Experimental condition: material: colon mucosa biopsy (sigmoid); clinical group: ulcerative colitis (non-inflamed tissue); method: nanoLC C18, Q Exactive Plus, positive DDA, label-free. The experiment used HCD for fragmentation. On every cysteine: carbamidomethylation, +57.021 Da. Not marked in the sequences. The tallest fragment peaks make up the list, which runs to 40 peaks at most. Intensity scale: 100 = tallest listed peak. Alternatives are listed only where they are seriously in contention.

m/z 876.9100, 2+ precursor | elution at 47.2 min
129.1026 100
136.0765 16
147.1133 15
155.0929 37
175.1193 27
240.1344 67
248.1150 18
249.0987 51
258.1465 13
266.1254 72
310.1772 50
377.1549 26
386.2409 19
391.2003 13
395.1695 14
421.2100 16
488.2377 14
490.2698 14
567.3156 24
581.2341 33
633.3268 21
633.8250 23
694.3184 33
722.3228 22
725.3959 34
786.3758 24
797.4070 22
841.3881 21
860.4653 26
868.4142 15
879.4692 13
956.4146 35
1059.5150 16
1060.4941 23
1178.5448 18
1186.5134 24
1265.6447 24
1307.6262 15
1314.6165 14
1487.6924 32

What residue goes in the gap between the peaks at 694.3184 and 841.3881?
The gap equals 147.0697 and corresponds to phenylalanine (F), which has a residue mass of 147.0684.

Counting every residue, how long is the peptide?
It contains 14 residues.

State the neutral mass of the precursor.
Subtract 1.00728 from the m/z and multiply the result by 2: 1751.805 Da.

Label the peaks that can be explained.
mz,ion
136.0765,imm. Y
240.1344,internal-EK-H2O
248.1150,b2-H2O
249.0987,b2-NH3
258.1465,internal-EK
266.1254,b2
310.1772,y2
377.1549,b3-H2O
386.2409,internal-KEK
395.1695,b3
421.2100,y3-H2O
488.2377,internal-TEKE
567.3156,y4
581.2341,b5
694.3184,b6
722.3228,b12^2
786.3758,b13^2
797.4070,y6
841.3881,b7
956.4146,b8
1186.5134,b10
1487.6924,y12

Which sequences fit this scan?
HQEGEIFDTEKEKY
Posterior probability: 0.99

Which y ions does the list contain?
y2, y4, y6 and y12.

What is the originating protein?
Large ribosomal subunit protein eL6 (RPL6, Q02878), residues 227 to 240.